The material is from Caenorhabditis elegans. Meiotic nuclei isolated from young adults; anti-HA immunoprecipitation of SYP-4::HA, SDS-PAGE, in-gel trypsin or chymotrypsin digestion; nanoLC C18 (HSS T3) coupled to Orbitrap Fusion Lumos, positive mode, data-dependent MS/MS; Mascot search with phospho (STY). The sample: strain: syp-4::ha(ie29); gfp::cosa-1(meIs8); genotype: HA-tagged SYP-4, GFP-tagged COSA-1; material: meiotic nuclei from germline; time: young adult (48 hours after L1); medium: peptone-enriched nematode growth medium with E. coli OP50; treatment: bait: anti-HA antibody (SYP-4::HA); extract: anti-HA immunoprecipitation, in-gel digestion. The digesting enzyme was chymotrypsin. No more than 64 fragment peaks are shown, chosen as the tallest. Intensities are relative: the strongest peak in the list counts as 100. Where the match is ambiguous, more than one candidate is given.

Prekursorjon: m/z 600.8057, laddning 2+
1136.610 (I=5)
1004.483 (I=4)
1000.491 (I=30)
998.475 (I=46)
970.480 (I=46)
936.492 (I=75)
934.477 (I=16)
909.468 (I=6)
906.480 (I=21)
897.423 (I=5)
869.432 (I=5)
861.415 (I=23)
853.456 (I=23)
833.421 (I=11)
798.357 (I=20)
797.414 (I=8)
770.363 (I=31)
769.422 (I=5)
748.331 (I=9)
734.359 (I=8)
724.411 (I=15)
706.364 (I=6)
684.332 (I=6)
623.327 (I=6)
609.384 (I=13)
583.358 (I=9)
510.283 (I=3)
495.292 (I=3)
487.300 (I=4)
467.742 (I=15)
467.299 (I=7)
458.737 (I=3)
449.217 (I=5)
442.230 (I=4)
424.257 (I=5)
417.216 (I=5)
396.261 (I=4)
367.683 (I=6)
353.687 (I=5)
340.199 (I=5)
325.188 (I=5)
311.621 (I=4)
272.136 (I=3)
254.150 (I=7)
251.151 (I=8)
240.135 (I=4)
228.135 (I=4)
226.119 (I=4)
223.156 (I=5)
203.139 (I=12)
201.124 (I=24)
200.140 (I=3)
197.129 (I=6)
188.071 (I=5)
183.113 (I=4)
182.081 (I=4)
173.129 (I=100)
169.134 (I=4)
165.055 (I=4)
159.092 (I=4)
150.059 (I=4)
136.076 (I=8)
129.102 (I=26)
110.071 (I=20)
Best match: TVM(+15.99)EDRLHIA
Confidence: confident
Competing matches: none
Calculated mass: 1199.5969 Da | Share of listed intensity explained: 63% | Bonds covered: 7 of 9 | Taxon: Caenorhabditis elegans | Cleavage: one end was not made by the enzyme | Residues whose order the peaks leave open: T1-V2, I9-A10
Identified fragments: 203.14 (y2+); 340.20 (y3+); 609.38 (y5+); 724.41 (y6+); 853.46 (y7+); 1000.49 (y8+); 201.12 (b2+); 748.33 (b6+); 861.42 (b7+); 998.48 (b8+); 936.49 (y8-CH4SO+); 183.11 (b2-H2O+); 684.33 (b6-CH4SO+); 797.41 (b7-CH4SO+); 934.48 (b8-CH4SO+); 173.13 (a2+); 833.42 (a7+); 970.48 (a8+); 223.16 (int LH-CO); 251.15 (int LH); 272.14 (int DR); 110.07 (imm(H))